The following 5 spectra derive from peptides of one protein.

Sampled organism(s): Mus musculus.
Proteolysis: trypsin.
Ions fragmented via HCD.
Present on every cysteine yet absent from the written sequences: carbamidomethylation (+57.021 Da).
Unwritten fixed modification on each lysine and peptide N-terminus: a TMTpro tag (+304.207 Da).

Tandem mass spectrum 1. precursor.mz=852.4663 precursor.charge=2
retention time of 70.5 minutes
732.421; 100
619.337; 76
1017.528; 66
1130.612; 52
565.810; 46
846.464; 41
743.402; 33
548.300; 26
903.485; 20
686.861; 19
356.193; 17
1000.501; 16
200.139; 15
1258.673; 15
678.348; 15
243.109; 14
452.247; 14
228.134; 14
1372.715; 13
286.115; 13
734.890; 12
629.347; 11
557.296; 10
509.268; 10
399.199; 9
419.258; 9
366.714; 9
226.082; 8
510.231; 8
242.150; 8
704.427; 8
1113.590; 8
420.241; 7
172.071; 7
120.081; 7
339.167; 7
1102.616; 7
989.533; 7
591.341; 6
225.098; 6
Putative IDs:
1. NEAINGNLQNILS, confident
Fragment ions: [(732.421, "b4"), (619.337, "b3"), (1017.528, "b7"), (1130.612, "b8"), (846.464, "b5"), (548.300, "b2"), (903.485, "b6"), (356.193, "internal-NLQ"), (1000.501, "b7-17"), (200.139, "internal-IN-28"), (1258.673, "b9"), (243.109, "internal-QN"), (228.134, "internal-IN"), (1372.715, "b10"), (286.115, "internal-NGN"), (557.296, "y5-17"), (399.199, "internal-INGN"), (419.258, "b1"), (242.150, "internal-LQ"), (704.427, "a4"), (1113.590, "b8-17"), (172.071, "internal-NG"), (1102.616, "a8"), (989.533, "a7"), (591.341, "a3")]

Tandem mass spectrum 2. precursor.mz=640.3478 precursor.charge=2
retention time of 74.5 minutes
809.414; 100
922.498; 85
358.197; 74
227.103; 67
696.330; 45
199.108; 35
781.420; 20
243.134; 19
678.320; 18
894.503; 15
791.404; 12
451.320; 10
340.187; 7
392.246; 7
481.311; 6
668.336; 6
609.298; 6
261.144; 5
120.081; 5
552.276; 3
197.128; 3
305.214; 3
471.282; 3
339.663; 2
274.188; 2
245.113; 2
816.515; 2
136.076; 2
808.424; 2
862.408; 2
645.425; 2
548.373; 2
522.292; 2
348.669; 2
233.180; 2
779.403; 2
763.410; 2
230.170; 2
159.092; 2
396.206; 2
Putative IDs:
1. SCGSLLPEL, confident
Fragment ions: [(809.414, "b5"), (922.498, "b6"), (358.197, "y3"), (227.103, "internal-PE"), (696.330, "b4"), (199.108, "internal-PE-28"), (781.420, "a5"), (243.134, "y2-18"), (678.320, "b4-18"), (894.503, "a6"), (791.404, "b5-18"), (340.187, "y3-18"), (392.246, "b1"), (668.336, "a4"), (609.298, "b3"), (261.144, "y2"), (552.276, "b2"), (305.214, "tag ion"), (471.282, "y4")]

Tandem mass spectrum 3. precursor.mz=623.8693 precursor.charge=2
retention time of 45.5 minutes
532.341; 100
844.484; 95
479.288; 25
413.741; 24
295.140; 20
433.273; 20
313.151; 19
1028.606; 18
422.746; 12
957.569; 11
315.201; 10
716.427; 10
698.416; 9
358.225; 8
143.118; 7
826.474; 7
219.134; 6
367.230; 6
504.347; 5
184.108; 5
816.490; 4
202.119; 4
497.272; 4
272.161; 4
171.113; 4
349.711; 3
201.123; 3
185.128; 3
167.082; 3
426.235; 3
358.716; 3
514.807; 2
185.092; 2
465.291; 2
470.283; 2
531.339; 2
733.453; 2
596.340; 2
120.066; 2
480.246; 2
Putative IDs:
1. QVPSQIAVT, confident
Fragment ions: [(532.341, "b2"), (844.484, "b5"), (295.140, "internal-PSQ-18"), (433.273, "b1"), (313.151, "internal-PSQ"), (1028.606, "b7"), (957.569, "b6"), (716.427, "b4"), (698.416, "b4-18"), (143.118, "internal-AV-28"), (826.474, "b5-18"), (219.134, "y2"), (504.347, "a2"), (816.490, "a5"), (497.272, "internal-PSQIA"), (272.161, "y3-18"), (171.113, "internal-AV"), (201.123, "y2-18"), (185.128, "internal-IA"), (167.082, "internal-PS-18"), (426.235, "internal-PSQI"), (185.092, "internal-PS"), (596.340, "internal-PSQIAV"), (120.066, "y1")]

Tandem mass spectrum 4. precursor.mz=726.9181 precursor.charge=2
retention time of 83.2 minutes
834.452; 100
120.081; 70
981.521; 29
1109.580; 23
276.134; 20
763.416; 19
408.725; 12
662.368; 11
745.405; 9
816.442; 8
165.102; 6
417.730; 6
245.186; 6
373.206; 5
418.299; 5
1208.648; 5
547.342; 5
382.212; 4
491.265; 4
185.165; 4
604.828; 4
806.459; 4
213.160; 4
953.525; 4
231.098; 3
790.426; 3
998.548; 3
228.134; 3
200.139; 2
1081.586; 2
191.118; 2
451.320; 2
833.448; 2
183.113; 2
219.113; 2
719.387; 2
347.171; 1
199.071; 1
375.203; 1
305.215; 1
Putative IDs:
1. LEDTAFQVLL, confident
Fragment ions: [(834.452, "b5"), (120.081, "imm(F)"), (981.521, "b6"), (1109.580, "b7"), (276.134, "internal-FQ"), (763.416, "b4"), (662.368, "b3"), (745.405, "b4-18"), (816.442, "b5-18"), (245.186, "y2"), (418.299, "b1"), (1208.648, "b8"), (547.342, "b2"), (185.165, "internal-VL-28"), (806.459, "a5"), (213.160, "internal-VL"), (953.525, "a6"), (228.134, "internal-QV"), (200.139, "internal-QV-28"), (1081.586, "a7"), (191.118, "internal-AF-28"), (219.113, "internal-AF"), (347.171, "internal-AFQ"), (375.203, "internal-FQV"), (305.215, "tag ion")]

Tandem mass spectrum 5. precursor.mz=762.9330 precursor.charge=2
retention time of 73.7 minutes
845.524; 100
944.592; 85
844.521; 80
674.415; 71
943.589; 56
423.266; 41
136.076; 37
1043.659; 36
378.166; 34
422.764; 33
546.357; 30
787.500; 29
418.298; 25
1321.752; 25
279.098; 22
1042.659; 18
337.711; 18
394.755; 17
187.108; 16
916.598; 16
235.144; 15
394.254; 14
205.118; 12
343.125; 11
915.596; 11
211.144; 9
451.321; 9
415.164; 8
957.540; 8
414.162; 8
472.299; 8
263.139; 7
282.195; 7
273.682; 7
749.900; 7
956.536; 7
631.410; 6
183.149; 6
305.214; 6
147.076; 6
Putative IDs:
1. LQQLGVVYDVS, confident
Fragment ions: [(844.521, "b5"), (674.415, "b3"), (943.589, "b6"), (136.076, "imm(Y)"), (378.166, "internal-VYD"), (546.357, "b2"), (787.500, "b4"), (418.298, "b1"), (1042.659, "b7"), (187.108, "y2-18"), (205.118, "y2"), (915.596, "a6"), (305.214, "tag ion")]

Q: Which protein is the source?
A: Leucine-rich PPR motif-containing protein, mitochondrial (Lrpprc, Q6PB66).

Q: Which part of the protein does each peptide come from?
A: SCGSLLPEL (128-136), LQQLGVVYDVS (152-162), LEDTAFQVLL (349-358), NEAINGNLQNILS (513-525), QVPSQIAVT (1134-1142).

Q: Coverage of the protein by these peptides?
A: That is 52 of 1392 residues, so 4%.